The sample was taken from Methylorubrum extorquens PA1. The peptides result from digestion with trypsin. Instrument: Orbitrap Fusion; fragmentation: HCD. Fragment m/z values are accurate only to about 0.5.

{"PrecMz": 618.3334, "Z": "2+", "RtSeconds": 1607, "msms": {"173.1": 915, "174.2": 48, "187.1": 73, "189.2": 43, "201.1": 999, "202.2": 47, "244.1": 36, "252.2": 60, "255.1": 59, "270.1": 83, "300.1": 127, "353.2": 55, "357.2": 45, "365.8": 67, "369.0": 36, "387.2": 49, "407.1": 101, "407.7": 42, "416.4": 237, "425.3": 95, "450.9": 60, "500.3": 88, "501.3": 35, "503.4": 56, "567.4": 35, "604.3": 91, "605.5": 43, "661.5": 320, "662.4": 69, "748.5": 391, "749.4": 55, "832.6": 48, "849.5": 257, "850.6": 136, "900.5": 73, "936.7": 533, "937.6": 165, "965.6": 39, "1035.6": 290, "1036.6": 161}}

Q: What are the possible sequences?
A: TVVSTSGTTNIR (confidence 99%)

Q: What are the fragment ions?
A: {"b2": 201.1, "a2": 173.1, "y9": 936.7, "y7": 748.5, "y6": 661.5, "y10": 1035.6, "y8": 849.5, "y8-H2O 2+": 416.4, "y9 isotope": 937.6, "y10 isotope": 1036.6, "y8 isotope": 850.6, "b3": 300.1, "y8 2+": 425.3, "y5": 604.3, "y6 isotope": 662.4, "y7-H2O 2+": 365.8, "y4": 503.4, "y7 isotope": 749.4, "b4": 387.2, "y8-NH3": 832.6, "y5 isotope": 605.5}

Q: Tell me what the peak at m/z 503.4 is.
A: m/z 503.4: y4, the last 4 residues (TNIR), charge 1+.